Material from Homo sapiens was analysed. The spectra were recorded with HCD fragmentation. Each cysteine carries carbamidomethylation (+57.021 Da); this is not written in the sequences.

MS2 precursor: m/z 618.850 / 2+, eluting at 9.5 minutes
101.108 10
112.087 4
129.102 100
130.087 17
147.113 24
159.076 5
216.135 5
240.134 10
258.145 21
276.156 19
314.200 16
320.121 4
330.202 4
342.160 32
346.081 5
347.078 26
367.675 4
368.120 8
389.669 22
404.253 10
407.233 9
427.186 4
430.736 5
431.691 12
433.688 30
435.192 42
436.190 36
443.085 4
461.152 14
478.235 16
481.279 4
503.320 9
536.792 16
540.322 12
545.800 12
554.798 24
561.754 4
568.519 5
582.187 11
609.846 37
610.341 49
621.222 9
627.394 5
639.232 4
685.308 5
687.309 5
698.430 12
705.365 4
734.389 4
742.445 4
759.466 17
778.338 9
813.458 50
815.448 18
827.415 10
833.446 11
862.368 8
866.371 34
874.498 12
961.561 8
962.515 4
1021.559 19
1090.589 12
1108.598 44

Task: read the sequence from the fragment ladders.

The precursor, m/z 618.850 with charge state 2+, has neutral mass 1235.685 Da.

y series (read from the C-terminus; start 19.018, water plus a proton):
y1 147.113: +128.095 = K
y2 276.156: +129.043 = E
y3 404.253: +128.097 = K
y4 503.320: +99.067 = V
y6 759.466: +256.146 = a gap (could be K + Q, in either order)
y7 874.498: +115.032 = D
y8 1021.559: +147.061 = F
y9 1108.598: +87.039 = S
Intact peptide (MH+) less the final y ion: 128.09 = K

With a proton (1.007) as the starting point, the b ladder from the N-terminus reads:
b2 216.135: +215.128 = a gap (could be K + S, in either order)
b4 478.235: +262.100 = a gap (could be D + F, or M + M, in either order)
b6 734.389: +256.154 = a gap (could be K + Q, in either order)
b7 833.446: +99.057 = V
b9 1090.589: +257.143 = a gap (could be E + K, or R + T, in either order)
What is left from the last b ion to MH+ less water: 128.09 = K

What the steps support is KSFD{256.154}VKEK; they leave the rest open.

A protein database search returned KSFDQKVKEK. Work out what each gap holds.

256.154: QK, 256.154 by calculation
Peptide mass: 1235.687 Da (calculated).

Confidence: confident, 99%
Annotated peaks: 101.108 [a1]; 129.102 [y1-H2O]; 130.087 [y1-NH3]; 147.113 [y1]; 216.135 [b2]; 258.145 [y2-H2O]; 276.156 [y2]; 404.253 [y3]; 478.235 [b4]; 481.279 [b8 2+]; 503.320 [y4]; 536.792 [b9-H2O 2+]; 545.800 [b9 2+]; 554.798 [y9 2+]; 609.846 [precursor-H2O 2+]; 610.341 [precursor-NH3 2+]; 734.389 [b6]; 742.445 [y6-NH3]; 759.466 [y6]; 815.448 [b7-H2O]; 833.446 [b7]; 874.498 [y7]; 961.561 [b8]; 1021.559 [y8]; 1090.589 [b9]; 1108.598 [y9]